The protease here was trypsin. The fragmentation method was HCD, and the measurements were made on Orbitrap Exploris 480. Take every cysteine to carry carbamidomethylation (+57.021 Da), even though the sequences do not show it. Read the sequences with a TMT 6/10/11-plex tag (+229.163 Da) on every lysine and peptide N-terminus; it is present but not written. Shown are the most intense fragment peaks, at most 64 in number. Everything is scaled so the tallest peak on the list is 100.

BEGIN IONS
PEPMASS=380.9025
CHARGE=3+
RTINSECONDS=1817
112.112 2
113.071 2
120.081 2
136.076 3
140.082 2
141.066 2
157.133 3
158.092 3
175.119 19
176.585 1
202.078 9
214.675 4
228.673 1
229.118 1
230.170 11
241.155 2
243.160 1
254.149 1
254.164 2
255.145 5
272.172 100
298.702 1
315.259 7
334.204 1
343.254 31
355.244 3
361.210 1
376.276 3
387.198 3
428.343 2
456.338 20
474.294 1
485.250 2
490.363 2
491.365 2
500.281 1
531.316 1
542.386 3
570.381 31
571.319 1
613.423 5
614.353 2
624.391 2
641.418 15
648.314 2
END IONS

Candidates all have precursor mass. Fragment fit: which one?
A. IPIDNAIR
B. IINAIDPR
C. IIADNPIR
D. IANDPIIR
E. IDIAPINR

B. Counting the matched b and y ions gives 2 for A, 9 for B, 3 for C, 2 for D and 2 for E.

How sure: very high
Interpreted peaks: {"272.17": "y2", "570.38": "b3", "343.25": "b1", "456.34": "b2", "175.12": "y1", "641.42": "b4", "230.17": "tag ion", "315.26": "a1", "255.15": "y2-NH3", "613.42": "a4", "542.39": "a3", "158.09": "y1-NH3", "387.20": "y3", "624.39": "b4-NH3", "428.34": "a2", "571.32": "y5", "229.12": "int ID", "500.28": "y4"}